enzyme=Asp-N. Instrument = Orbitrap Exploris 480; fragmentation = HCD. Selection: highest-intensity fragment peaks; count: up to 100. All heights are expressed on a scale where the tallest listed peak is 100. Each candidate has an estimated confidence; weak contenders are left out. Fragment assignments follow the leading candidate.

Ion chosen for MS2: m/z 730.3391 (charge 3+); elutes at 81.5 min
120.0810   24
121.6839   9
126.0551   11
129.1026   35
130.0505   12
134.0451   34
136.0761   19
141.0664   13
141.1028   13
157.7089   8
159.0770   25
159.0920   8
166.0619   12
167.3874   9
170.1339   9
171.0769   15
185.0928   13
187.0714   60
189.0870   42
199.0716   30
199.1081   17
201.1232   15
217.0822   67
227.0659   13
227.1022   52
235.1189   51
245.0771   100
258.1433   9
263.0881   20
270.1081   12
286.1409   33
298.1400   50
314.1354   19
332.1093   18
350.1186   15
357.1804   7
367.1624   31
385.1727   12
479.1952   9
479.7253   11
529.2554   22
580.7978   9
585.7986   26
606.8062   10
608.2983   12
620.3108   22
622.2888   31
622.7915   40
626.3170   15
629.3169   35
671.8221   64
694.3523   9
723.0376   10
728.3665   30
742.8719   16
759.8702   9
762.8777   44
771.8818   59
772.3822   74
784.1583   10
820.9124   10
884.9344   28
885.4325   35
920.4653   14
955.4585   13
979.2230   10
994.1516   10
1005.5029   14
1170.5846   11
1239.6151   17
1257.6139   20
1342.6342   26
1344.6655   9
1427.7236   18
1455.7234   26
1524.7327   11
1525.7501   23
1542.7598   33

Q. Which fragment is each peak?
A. 245.0771 (y2-H2O) | 772.3822 (b13 2+ isotope) | 217.0822 (int. SE) | 671.8221 (b11 2+) | 187.0714 (b2) | 771.8818 (b13 2+) | 227.1022 (int. PE) | 235.1189 (int. PH) | 298.1400 (int. PEA) | 762.8777 (b13-H2O 2+) | 189.0870 (int. SE-CO) | 622.7915 (b10 2+ isotope) | 885.4325 (b15 2+ isotope) | 134.0451 (y1) | 1542.7598 (b13) | 286.1409 (b3) | 622.2888 (b10 2+) | 199.0716 (int. SE-H2O) | 728.3665 (b12 2+) | 884.9344 (b15 2+) | 1455.7234 (b12) | 1342.6342 (b11) | 159.0770 (a2) | 120.0810 (imm. F) | 263.0881 (y2) | 136.0761 (imm. Y) | 314.1354 (int. SPE) | 1427.7236 (a12) | 332.1093 (y3-H2O) | 199.1081 (int. PE-CO) | 350.1186 (y3) | 201.1232 (int. LS) | 920.4653 (b8) | 185.0928 (int. SP) | 955.4585 (b17-NH3 2+) | 385.1727 (int. SPEA) | 1524.7327 (b13-H2O) | 258.1433 (a3)

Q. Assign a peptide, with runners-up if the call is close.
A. DAVPHPRFYC[+57.0215]VLSPEASED
P(correct): 99%
Close rivals: nothing close

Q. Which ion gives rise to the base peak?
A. At m/z 245.0771: y2-H2O, corresponding to the last 2 residues (ED), charge 1+ after loss of water.